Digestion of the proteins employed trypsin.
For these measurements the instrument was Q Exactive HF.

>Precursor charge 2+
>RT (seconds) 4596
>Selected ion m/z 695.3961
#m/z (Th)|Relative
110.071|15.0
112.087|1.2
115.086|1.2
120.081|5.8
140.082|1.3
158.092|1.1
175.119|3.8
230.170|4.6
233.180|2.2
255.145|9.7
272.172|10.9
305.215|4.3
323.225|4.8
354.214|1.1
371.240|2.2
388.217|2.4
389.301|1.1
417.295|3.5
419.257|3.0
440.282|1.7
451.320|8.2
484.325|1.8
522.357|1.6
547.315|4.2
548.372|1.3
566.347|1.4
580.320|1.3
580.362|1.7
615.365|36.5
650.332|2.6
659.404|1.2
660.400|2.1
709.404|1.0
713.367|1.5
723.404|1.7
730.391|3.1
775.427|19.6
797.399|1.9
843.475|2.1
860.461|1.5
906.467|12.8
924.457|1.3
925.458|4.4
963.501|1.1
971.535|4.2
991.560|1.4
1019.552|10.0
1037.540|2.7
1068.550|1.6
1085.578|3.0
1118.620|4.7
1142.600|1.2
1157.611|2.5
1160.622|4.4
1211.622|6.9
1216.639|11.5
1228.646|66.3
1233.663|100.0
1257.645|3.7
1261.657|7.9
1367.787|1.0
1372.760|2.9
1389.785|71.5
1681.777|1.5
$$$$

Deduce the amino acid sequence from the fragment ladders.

For precursor m/z 695.3961 and charge 2+: neutral mass 1388.778 Da.

y ladder, read from the C-terminal end, beginning with water plus a proton (19.018):
y1 175.119: +156.101 = R
y2 272.172: +97.053 = P
y3 371.240: +99.068 = V
y4 484.325: +113.085 = L/I
y5 615.365: +131.040 = M
y6 730.391: +115.026 = D
y7 843.475: +113.084 = L/I
y8 971.535: +128.060 = Q
MH+ exceeds the last y ion by 418.25, corresponding to N with the terminal +304.21

b series, read from the N-terminus, beginning at a proton (1.007):
b1 419.257: +418.250 = N with the terminal +304.21
b2 547.315: +128.058 = Q
b3 660.400: +113.085 = L/I
b4 775.427: +115.027 = D
b5 906.467: +131.040 = M
b6 1019.552: +113.085 = L/I
b7 1118.620: +99.068 = V
From the final b ion to the whole peptide (MH+ minus water): 253.15 = possibly P + R (order not shown)

The peptide assignment is [TMTpro]-NQIDMLVPR, for which the calculated mass is 1388.777 Da. The masses do not tell L from I, so that choice is not read from the ladders.

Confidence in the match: 99%
Annotation: y(1) 175.119 | y(2) 272.172 | y(3) 371.240 | y(4) 484.325 | y(5) 615.365 | y(6) 730.391 | y(7) 843.475 | y(8) 971.535 | b(1) 419.257 | b(2) 547.315 | b(3) 660.400 | b(4) 775.427 | b(5) 906.467 | b(6) 1019.552 | b(7) 1118.620 | y(1)-NH3 158.092 | y(2)-NH3 255.145 | y(3)-NH3 354.214 | y(6)-NH3 713.367 | a(6) 991.560 | p 1389.785 | imm(R-NH3) 112.087 | tag ion 305.215